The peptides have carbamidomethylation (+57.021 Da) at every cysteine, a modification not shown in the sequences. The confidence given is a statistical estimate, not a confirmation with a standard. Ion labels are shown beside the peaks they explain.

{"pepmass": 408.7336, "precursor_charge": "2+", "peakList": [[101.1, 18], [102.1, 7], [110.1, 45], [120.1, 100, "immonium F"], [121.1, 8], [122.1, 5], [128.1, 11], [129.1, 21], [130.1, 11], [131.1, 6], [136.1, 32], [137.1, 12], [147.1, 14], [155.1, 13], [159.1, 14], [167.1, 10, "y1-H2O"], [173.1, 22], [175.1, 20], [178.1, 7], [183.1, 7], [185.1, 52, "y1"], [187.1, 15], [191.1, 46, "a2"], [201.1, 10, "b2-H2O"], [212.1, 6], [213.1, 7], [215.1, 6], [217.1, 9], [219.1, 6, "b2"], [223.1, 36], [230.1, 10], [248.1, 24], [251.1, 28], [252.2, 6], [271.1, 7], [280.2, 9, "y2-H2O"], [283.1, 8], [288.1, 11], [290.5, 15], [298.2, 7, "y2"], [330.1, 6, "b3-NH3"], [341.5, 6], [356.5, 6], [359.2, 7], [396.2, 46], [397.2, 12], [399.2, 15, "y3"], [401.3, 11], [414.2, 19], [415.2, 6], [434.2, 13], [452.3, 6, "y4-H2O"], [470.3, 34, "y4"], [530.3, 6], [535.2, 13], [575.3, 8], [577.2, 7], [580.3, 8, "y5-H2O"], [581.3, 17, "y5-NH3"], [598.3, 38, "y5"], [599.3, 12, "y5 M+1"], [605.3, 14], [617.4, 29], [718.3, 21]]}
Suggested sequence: AFQATLR(+10.01)
Confidence in the match: 0.99
Other contenders: none
Modified residues: a heavy SILAC label on R7 | Elemental formula: C30[13C]6H59N7[15N]4O10 | Matched intensity: 35% | Protein's organism: Homo sapiens | Order taken from the database: A1-F2

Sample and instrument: Sample: Homo sapiens. Mass spectrometer: Orbitrap Fusion. Fragments were measured at unit resolution, so match them within 0.5 m/z.